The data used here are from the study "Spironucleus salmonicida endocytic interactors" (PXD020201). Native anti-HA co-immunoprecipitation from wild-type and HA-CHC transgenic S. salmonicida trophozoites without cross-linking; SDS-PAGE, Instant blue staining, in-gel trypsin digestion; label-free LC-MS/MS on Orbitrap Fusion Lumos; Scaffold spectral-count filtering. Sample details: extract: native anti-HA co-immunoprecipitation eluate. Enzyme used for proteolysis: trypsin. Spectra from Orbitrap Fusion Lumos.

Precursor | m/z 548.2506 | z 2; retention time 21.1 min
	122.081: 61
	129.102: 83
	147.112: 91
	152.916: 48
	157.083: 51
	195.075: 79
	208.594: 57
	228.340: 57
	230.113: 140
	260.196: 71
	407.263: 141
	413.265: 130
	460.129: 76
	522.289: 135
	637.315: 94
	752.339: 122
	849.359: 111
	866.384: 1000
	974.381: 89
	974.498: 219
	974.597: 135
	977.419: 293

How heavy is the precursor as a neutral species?
1094.487 Da. Working: subtract the proton mass 1.00728 from the m/z, then multiply by 2.

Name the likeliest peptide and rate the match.
TQNDDDFLK (0.99)

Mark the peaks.
* 147.112 = y1 +K
* 260.196 = y2 +L
* 407.263 = y3 +F
* 522.289 = y4 +D
* 637.315 = y5 +D
* 752.339 = y6 +D
* 866.384 = y7 +N
* 230.113 = b2 +TQ
* 129.102 = y1-H2O
* 849.359 = y7-NH3
* 977.419 = y8-NH3
* 460.129 = int(NDDD)

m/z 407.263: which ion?
mz=407.263; ion=y3; description=the last 3 residues (FLK), charge 1+

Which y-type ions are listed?
y1, y2, y3, y4, y5, y6 and y7.

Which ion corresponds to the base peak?
m/z 866.384 is assigned as y7, that is, the last 7 residues (NDDDFLK), charge 1+.

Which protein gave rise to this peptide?
Dynein heavy chain (SS50377_20700, A0A9P8M0H3), residues 4029 to 4037 (not unique: other genes encoding it, 1).